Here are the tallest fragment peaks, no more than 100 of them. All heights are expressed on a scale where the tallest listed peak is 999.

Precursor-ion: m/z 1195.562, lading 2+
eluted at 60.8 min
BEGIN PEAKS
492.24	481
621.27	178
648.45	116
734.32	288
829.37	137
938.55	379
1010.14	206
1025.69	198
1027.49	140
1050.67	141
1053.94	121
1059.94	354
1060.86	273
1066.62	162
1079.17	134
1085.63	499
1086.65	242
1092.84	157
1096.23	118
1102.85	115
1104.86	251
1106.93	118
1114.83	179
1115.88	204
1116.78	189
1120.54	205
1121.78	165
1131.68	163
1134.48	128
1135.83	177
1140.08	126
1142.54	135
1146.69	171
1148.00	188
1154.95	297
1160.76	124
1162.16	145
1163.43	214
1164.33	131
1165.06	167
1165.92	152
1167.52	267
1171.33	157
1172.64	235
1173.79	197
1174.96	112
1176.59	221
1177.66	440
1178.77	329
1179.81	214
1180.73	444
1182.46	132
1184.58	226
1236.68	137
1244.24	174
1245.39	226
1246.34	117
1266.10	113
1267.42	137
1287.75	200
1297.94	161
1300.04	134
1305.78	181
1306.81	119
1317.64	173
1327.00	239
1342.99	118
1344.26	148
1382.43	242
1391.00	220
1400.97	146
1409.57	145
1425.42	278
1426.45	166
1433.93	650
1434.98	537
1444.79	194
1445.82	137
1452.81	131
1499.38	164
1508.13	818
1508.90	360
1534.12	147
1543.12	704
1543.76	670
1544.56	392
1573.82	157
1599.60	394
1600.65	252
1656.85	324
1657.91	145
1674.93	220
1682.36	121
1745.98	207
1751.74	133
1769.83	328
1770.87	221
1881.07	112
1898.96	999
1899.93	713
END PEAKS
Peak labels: 492.24: y4; 621.27: y5; 734.32: y6; 938.55: y8; 1085.63: y9; 1184.58: y10; 1444.79: y12; 1573.82: y13; 1674.93: y14; 1745.98: y15; 1305.78: b12; 1452.81: b13; 1656.85: b15; 1769.83: b16; 1898.96: b17; 1751.74: b16-H2O; 1086.65: y9 iso1; 1306.81: b12 iso1; 1445.82: y12 iso1; 1657.91: b15 iso1; 1770.87: b16 iso1; 1899.93: b17 iso1
Top candidate: GISEEEATEM(+15.99)IVM(+15.99)GFIEPFTK (prob. 0.99)
Mods: oxidation on M10 and oxidation on M13 | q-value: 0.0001 | Protein's organism: Staphylococcus aureus | Neutral mass: 2389.109 Da | Order not fixed by the main ion series: G1-E6, M10-I11, G14-F15, P18-K21

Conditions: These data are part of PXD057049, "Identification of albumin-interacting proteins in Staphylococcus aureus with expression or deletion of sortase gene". The sample analysed here came from Staphylococcus aureus. Sample details: genotype: wild type; treatment: albumin bait; extract: albumin pull-down. Digestion enzyme: trypsin. Spectra were acquired by CID fragmentation; the instrument was LTQ Orbitrap Elite. MS2 resolution: low (0.5 m/z tolerance).